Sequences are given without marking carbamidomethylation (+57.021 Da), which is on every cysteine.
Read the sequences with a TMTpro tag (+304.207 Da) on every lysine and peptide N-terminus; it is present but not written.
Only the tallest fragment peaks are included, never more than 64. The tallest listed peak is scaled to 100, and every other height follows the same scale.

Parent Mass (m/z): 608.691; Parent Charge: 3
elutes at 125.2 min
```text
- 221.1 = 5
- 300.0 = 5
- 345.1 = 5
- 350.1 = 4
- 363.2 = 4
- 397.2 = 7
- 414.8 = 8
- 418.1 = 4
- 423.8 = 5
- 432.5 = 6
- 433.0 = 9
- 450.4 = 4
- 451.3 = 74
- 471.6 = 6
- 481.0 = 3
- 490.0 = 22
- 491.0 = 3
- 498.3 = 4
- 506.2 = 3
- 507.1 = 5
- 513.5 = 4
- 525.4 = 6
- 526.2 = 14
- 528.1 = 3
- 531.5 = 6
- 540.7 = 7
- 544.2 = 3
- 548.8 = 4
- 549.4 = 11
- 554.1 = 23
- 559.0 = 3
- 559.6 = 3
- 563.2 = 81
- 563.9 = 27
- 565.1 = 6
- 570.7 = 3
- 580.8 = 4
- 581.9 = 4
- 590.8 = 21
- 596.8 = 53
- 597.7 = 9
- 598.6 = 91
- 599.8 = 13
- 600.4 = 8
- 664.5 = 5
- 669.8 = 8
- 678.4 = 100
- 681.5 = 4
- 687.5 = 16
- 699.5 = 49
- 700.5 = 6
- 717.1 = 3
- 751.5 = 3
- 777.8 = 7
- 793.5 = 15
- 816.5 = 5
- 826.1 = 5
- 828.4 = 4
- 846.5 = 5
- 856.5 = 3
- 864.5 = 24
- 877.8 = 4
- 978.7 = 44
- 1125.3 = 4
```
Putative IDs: {"LIFDANFTFK": "very high, 99%"}
Chemical formula: C76[13C]14H136N14[15N]4O21
Calculated mass: 1823.0479 Da
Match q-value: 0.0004
Protein match: Arsenite methyltransferase (As3mt, Q91WU5)
Location: 287-296
Taxon: Mus musculus
Neutral mass: 1823.051 Da
Residues whose order the peaks leave open: L1-I2
Labelled peaks:
```text
- 221.1 = 5 [?]
- 300.0 = 5 [?]
- 345.1 = 5 [?]
- 350.1 = 4 [?]
- 363.2 = 4 [?]
- 397.2 = 7 [?]
- 414.8 = 8 [?]
- 418.1 = 4 [?]
- 423.8 = 5 [?]
- 432.5 = 6 [?]
- 433.0 = 9 [b5^2]
- 450.4 = 4 [?]
- 451.3 = 74 [y1]
- 471.6 = 6 [?]
- 481.0 = 3 [?]
- 490.0 = 22 [b6^2]
- 491.0 = 3 [?]
- 498.3 = 4 [?]
- 506.2 = 3 [?]
- 507.1 = 5 [?]
- 513.5 = 4 [?]
- 525.4 = 6 [?]
- 526.2 = 14 [?]
- 528.1 = 3 [?]
- 531.5 = 6 [b2]
- 540.7 = 7 [?]
- 544.2 = 3 [?]
- 548.8 = 4 [?]
- 549.4 = 11 [?]
- 554.1 = 23 [?]
- 559.0 = 3 [?]
- 559.6 = 3 [?]
- 563.2 = 81 [b7^2]
- 563.9 = 27 [?]
- 565.1 = 6 [?]
- 570.7 = 3 [?]
- 580.8 = 4 [?]
- 581.9 = 4 [?]
- 590.8 = 21 [?]
- 596.8 = 53 [?]
- 597.7 = 9 [?]
- 598.6 = 91 [y2]
- 599.8 = 13 [?]
- 600.4 = 8 [?]
- 664.5 = 5 [?]
- 669.8 = 8 [?]
- 678.4 = 100 [b3]
- 681.5 = 4 [y3-18]
- 687.5 = 16 [b9^2]
- 699.5 = 49 [y3]
- 700.5 = 6 [y3 isotope]
- 717.1 = 3 [?]
- 751.5 = 3 [?]
- 777.8 = 7 [?]
- 793.5 = 15 [b4]
- 816.5 = 5 [?]
- 826.1 = 5 [?]
- 828.4 = 4 [?]
- 846.5 = 5 [?]
- 856.5 = 3 [?]
- 864.5 = 24 [b5]
- 877.8 = 4 [?]
- 978.7 = 44 [b6]
- 1125.3 = 4 [?]
```

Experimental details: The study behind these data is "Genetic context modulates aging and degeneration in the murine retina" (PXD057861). The biological source of the sample is Mus musculus. The sample: material: retina; mixed conditions: nine mouse strains at 4, 12 and 18 months, both sexes, plus pooled carrier channel. Digestion enzyme: trypsin. Instrument: Orbitrap Eclipse; fragmentation: CID. Low-resolution MS/MS; allow 0.5 m/z on fragment masses.